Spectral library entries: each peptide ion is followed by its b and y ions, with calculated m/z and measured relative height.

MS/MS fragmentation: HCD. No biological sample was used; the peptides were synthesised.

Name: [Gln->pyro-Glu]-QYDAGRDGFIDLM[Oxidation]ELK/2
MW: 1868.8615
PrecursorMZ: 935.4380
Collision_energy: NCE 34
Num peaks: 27
147.113 28 y1
260.197 35 y2
275.103 5 b2
389.239 10 y3
461.167 6 b4
497.207 3 b9++
518.188 2 b5
536.275 6 y4
553.749 4 b10++
611.262 4 b11++
649.359 11 y5
667.804 2 b12++
674.289 7 b6
740.877 8 y13++
764.386 5 y6
789.316 22 b7
846.338 7 b8
877.470 1 y7
993.406 26 b9
1081.560 3 y9
1106.490 22 b10
1196.587 1 y10
1221.517 100 b11
1334.601 22 b12
1481.637 4 b13
1610.679 8 b14
1723.763 2 b15

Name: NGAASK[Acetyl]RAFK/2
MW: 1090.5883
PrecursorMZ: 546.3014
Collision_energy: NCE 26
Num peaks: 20
147.113 40 y1
172.072 42 b2
243.109 56 b3
294.181 17 y2
314.146 15 b4
365.218 6 y3
389.732 3 y6++
399.714 11 b8++
425.251 29 y7++
460.769 46 y8++
473.249 8 b9++
489.280 60 y9++
521.319 6 y4
691.425 17 y5
727.385 5 b7
778.457 56 y6
798.422 23 b8
849.494 100 y7
920.531 15 y8
945.490 51 b9

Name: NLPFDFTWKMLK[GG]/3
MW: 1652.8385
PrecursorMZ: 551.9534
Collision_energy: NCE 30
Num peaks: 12
228.134 53 b2
261.156 64 y1
374.240 22 y2
505.280 19 y3
633.375 22 y4
665.337 9 y9++
713.863 100 y10++
819.455 33 y5
920.502 28 y6
1067.571 25 y7
1182.598 41 y8
1329.666 13 y9

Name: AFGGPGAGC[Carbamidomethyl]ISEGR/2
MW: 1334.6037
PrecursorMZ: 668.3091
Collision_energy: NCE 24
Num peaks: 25
175.119 1 y1
219.113 11 b2
232.140 9 y2
276.134 4 b3
333.156 11 b4
361.183 4 y3
430.208 2 b5
448.215 15 y4
487.230 5 b6
502.235 100 y10++
530.746 37 y11++
558.267 15 b7
559.256 57 y12++
561.299 6 y5
615.289 2 b8
632.791 12 y13++
721.330 6 y6
775.319 1 b9
778.351 44 y7
849.388 9 y8
888.403 2 b10
906.410 7 y9
1003.463 20 y10
1060.484 4 y11
1117.505 15 y12

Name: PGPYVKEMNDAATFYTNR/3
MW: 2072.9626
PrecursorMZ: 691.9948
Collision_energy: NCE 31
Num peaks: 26
155.081 30 b2
175.119 20 y1
252.134 4 b3
289.162 4 y2
390.210 24 y3
415.198 28 b4
508.747 5 b9++
514.266 45 b5
553.273 80 y4
566.261 24 b10++
601.779 5 b11++
642.361 3 b6
700.341 77 y5
771.404 5 b7
780.859 10 y13++
801.389 100 y6
830.393 4 y14++
872.426 81 y7
902.444 4 b8
943.463 32 y8
960.451 11 y16++
988.962 17 y17++
1058.490 12 y9
1172.533 12 y10
1303.574 5 y11
1432.616 4 y12

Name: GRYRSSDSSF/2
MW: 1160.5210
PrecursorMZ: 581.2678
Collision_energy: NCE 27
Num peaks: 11
166.086 8 y1
214.130 2 b2
253.118 6 y2
310.667 2 b5++
340.150 1 y3
354.183 2 b6++
411.696 100 b7++
455.212 5 b8++
498.728 10 b9++
533.294 2 b4
948.406 7 y8

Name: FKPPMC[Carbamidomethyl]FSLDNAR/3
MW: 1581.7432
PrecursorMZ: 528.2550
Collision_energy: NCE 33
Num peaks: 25
175.119 14 y1
246.156 5 y2
276.171 23 b2
294.659 2 y5++
360.199 38 y3
373.223 2 b3
381.177 2 b6++
470.276 2 b4
475.226 56 y4
491.724 3 y8++
557.244 1 y9++
588.310 46 y5
601.317 4 b5
605.771 19 y10++
654.297 100 y11++
669.305 2 b11++
675.342 75 y6
718.345 7 y12++
761.347 8 b6
822.410 36 y7
908.416 3 b7
982.441 15 y8
995.448 4 b8
1113.482 6 y9
1210.534 9 y10

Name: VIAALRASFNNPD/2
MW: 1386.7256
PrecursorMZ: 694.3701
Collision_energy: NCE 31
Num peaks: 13
213.160 46 b2
284.197 48 b3
355.234 48 b4
460.715 1 y8++
465.282 3 b9++
468.318 8 b5
517.257 2 y9++
920.422 100 y8
929.557 2 b9
1033.506 41 y9
1104.543 28 y10
1175.580 64 y11
1288.664 2 y12

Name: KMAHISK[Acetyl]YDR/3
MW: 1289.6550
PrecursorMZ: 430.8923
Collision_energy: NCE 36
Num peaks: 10
175.119 60 y1
290.146 2 y2
453.209 28 y3
468.239 19 b4
480.749 15 y7++
581.323 3 b5
623.315 15 y4
710.347 100 y5
823.431 47 y6
960.490 3 y7

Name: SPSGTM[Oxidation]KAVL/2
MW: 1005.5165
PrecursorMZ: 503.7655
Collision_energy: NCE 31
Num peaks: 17
132.102 47 y1
185.092 100 b2
231.170 33 y2
272.124 20 b3
353.165 10 b7++
388.684 58 b8++
430.302 13 y4
438.218 14 b9++
460.250 63 y9++
577.229 10 b6
577.338 9 y5
678.385 7 y6
705.324 25 b7
735.407 17 y7
776.361 74 b8
822.439 54 y8
875.429 23 b9

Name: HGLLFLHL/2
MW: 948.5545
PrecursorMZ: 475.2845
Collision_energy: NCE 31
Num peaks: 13
132.102 3 y1
195.088 39 b2
269.161 84 y2
308.172 22 b3
382.245 8 y3
409.737 16 b7++
421.256 24 b4
529.313 5 y4
568.324 60 b5
642.397 9 y5
681.408 100 b6
755.481 4 y6
812.503 18 y7